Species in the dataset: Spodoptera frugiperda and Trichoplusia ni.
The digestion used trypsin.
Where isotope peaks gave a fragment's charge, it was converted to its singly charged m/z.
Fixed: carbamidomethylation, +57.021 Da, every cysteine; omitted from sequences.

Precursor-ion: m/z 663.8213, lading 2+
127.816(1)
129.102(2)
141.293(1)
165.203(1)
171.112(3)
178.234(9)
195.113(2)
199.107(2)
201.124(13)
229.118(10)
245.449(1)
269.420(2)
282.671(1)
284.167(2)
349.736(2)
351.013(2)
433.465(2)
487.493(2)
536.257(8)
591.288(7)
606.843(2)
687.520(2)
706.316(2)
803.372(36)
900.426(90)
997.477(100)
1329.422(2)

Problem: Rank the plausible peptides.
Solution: DITPPPDTMSPR [99%]

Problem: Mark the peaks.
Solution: y5 at 591.288; y6 at 706.316; y7 at 803.372; y8 at 900.426; y9 at 997.477; b2 at 229.118; a2 at 201.124; internal TP-CO at 171.112; internal PP at 195.113; internal TP at 199.107

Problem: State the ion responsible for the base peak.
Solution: m/z 997.477, ion y9, the last 9 residues (PPPDTMSPR), charge 1+.

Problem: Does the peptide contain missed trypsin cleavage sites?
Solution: It has none.

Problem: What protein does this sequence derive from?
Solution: Kinase (LOC118267406, A0A9R0D289, Spodoptera frugiperda), residues 143 to 154; the same sequence is also encoded elsewhere (other genes: 2).